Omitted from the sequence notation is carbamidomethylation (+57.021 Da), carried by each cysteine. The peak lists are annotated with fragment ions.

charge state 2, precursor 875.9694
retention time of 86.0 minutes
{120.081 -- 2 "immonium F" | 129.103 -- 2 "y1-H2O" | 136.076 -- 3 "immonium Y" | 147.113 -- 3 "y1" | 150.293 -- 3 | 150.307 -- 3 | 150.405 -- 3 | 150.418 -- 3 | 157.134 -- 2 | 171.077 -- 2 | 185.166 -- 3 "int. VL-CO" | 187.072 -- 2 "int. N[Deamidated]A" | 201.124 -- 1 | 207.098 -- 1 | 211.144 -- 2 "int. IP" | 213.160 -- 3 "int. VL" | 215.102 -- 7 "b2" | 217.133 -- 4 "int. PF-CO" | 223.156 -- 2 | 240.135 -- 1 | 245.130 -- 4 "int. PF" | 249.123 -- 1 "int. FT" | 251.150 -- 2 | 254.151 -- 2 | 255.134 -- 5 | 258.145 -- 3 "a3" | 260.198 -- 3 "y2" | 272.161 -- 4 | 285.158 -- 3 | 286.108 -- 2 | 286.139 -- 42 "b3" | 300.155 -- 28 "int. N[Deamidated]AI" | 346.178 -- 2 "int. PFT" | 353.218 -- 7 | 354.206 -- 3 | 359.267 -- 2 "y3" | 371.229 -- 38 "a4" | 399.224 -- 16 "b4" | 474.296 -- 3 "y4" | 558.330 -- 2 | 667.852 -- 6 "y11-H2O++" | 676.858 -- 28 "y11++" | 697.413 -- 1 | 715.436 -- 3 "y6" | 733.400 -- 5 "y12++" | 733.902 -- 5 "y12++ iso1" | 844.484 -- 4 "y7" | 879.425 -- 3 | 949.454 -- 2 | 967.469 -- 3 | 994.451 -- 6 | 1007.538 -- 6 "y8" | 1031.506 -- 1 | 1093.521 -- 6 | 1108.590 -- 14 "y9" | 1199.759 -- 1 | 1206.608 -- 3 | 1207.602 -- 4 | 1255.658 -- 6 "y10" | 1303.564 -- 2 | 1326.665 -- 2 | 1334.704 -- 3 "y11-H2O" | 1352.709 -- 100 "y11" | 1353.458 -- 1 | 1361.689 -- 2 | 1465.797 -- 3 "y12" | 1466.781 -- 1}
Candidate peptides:
1. VN[Deamidated]AIPFTYEQLDVLK (confidence 98%)
Modifications: deamidation on N2 | Matched intensity: 80% | Bond coverage: 12 of 14 | Organism: Homo sapiens | Observed mass: 1749.924 Da

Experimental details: The sample analysed here came from Homo sapiens. Conditions of this sample: material: tracheal aspirate; clinical group: intubated premature infant with lung injury. The peptides result from digestion with trypsin. Acquisition details: instrument Q Exactive, fragmentation HCD.